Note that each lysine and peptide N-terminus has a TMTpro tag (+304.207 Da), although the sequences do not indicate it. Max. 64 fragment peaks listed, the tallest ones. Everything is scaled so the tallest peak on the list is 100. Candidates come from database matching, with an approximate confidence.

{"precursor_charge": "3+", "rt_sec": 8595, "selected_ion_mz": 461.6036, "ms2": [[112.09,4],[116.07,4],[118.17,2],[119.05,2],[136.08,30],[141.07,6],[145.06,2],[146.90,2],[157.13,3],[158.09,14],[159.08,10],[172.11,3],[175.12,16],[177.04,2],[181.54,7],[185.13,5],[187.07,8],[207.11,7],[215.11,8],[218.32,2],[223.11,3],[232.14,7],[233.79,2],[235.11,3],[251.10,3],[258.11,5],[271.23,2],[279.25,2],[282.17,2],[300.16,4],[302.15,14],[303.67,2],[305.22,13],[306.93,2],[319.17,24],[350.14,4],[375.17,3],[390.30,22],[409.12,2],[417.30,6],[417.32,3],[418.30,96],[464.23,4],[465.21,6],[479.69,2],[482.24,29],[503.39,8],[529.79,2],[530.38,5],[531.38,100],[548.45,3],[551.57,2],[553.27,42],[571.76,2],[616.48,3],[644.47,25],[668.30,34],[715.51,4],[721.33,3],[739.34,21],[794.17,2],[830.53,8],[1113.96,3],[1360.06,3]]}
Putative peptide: LLLADAYSGR (prob. 0.99)
Calculated monoisotopic mass: 1381.7890 Da
Error: -0.0 ppm
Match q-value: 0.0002
Protein match: Kelch repeat and BTB domain-containing protein 11 (Kbtbd11, Q8BNW9)
Precursor neutral mass: 1381.789 Da
Stretches of unproven order: none
Peak identities:
imm R-NH3	112.09
imm Y	136.08
int(SG)	145.06
int(LA-CO)	157.13
y1-NH3	158.09
int(AD-CO)	159.08
y1	175.12
int(LA)	185.13
int(AD)	187.07
int(AY-CO)	207.11
y2-NH3	215.11
int(YS-CO)	223.11
y2	232.14
int(AY)	235.11
int(YS)	251.10
int(ADA)	258.11
int(LAD)	300.16
y3-NH3	302.15
cleaved tag	305.22
y3	319.17
int(DAY)	350.14
a1	390.30
b1	418.30
y4-H2O	464.23
y4-NH3	465.21
y4	482.24
a2	503.39
b2	531.38
y5	553.27
a3	616.48
b3	644.47
y6	668.30
b4	715.51
y7-H2O	721.33
y7	739.34
b5	830.53

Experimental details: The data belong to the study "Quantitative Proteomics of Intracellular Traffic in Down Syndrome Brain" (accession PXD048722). Material from Mus musculus was analysed. The study asks whether chronic fluoxetine treatment in young adulthood changes the synaptic proteome of the cerebral cortex in the Ts65Dn Down syndrome mouse model compared with euploid littermates. Male trisomic and euploid mice received fluoxetine or water from 28 to 88 days of age (4 per group), and synaptic fractions were compared by multiplexed quantitative proteomics. Protease for the digest: trypsin. Spectra from Orbitrap Fusion.